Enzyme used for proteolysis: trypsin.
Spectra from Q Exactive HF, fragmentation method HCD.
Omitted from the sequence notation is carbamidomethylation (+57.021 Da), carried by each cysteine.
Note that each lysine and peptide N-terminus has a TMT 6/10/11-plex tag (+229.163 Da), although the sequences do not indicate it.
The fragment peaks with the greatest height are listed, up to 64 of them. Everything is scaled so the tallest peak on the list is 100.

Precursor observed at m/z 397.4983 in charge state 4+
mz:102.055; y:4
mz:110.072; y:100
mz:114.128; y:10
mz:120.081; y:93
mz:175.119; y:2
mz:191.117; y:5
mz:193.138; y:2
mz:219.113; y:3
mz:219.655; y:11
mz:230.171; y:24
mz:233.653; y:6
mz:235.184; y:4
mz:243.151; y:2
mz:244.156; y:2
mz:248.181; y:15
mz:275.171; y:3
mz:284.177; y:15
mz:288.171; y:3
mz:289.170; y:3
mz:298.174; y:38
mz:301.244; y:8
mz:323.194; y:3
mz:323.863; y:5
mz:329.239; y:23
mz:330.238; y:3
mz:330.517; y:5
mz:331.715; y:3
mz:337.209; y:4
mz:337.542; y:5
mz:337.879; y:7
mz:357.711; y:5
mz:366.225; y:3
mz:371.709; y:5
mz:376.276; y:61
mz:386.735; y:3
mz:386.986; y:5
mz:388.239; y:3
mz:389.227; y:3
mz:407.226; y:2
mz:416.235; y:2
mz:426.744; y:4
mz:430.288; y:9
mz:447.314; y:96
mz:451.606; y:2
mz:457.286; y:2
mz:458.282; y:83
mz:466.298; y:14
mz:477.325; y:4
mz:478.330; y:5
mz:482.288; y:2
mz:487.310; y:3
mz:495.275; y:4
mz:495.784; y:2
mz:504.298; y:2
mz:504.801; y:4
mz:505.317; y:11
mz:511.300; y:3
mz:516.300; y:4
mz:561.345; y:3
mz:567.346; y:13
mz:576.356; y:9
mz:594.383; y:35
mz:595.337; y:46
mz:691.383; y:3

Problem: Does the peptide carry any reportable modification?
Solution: No.

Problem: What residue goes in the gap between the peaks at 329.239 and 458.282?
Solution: Difference 129.043, in line with glutamate (E) (residue mass 129.043).

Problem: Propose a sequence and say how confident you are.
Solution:
- VEHFVSILGK, 90%

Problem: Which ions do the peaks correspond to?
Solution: {"Imm-E": 102.055, "Imm-H": 110.072, "Imm-F": 120.081, "whole tag": 230.171, "b3-H2O++": 289.170, "b3++": 298.174, "a1": 301.244, "b1": 329.239, "y4++": 330.238, "b4++": 371.709, "y1": 376.276, "a2": 430.288, "b2": 458.282, "a3": 567.346, "b3": 595.337}

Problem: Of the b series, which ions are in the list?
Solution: b1, b2, b3 and b4.

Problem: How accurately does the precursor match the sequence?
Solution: Theoretical m/z = 397.4972, thus error = +2.7 ppm.

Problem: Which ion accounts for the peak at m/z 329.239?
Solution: The identity of the m/z 329.239 peak is b1: the first residue (V), charge 1+.